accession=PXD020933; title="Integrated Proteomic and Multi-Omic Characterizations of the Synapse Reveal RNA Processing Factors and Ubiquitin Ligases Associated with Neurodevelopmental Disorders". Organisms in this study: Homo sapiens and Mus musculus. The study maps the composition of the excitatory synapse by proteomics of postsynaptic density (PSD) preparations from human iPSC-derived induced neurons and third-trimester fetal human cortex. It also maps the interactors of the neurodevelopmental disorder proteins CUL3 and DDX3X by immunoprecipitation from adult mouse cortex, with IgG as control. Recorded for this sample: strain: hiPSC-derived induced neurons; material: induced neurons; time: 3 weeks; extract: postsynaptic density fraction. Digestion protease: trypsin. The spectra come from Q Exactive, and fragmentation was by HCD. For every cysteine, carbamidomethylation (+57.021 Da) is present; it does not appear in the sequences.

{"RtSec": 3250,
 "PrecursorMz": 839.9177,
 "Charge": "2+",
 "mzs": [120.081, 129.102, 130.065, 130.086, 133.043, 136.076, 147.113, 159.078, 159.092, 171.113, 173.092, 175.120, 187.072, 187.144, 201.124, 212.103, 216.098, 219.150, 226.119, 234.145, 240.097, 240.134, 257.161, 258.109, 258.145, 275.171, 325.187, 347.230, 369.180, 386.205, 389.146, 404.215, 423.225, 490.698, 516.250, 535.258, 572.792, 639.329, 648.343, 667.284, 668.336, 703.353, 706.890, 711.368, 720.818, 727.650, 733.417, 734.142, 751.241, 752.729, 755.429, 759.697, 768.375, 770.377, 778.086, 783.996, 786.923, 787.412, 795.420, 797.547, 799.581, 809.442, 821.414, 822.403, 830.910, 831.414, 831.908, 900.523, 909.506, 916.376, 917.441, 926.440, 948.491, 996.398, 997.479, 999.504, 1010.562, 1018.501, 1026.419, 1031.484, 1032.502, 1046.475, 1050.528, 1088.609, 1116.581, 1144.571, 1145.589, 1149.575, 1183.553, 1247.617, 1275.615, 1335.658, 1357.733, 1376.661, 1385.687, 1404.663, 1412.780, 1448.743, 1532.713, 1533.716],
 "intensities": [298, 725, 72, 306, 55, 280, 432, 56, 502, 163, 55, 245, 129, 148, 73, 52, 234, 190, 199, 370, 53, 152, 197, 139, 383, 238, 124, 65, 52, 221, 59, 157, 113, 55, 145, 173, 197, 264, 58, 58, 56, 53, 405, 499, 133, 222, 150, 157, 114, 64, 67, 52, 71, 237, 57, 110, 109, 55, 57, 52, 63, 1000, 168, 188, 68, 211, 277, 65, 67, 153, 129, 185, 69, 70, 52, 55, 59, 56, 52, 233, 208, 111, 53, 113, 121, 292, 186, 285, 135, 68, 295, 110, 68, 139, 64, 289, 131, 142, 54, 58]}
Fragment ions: {"y1": 147.113, "y2": 275.171, "y3": 404.215, "y4": 535.258, "y5": 648.343, "y11++": 711.368, "b3": 258.109, "b7": 770.377, "b8": 917.441, "b9": 1031.484, "b9++": 516.250, "b10": 1144.571, "b10++": 572.792, "b11": 1275.615, "b12": 1404.663, "b13": 1532.713, "y1-H2O": 129.102, "y1-NH3": 130.086, "y2-H2O": 257.161, "y2-NH3": 258.145, "y3-H2O": 386.205, "b3-H2O": 240.097, "a10": 1116.581, "a11": 1247.617, "a12": 1376.661, "precursor-H2O++": 830.910, "precursor-NH3++": 831.414, "int MEQ": 389.146, "Imm-F": 120.081, "b13 isotope": 1533.716}
Ranked matches:
#1 AADLRQDFNLMEQK - 99%
Calculated monoisotopic mass: 1677.8145 Da
Precursor error: +3.8 ppm
Explained intensity: 40%
Bond coverage: 8 of 13
Measured neutral mass: 1677.821 Da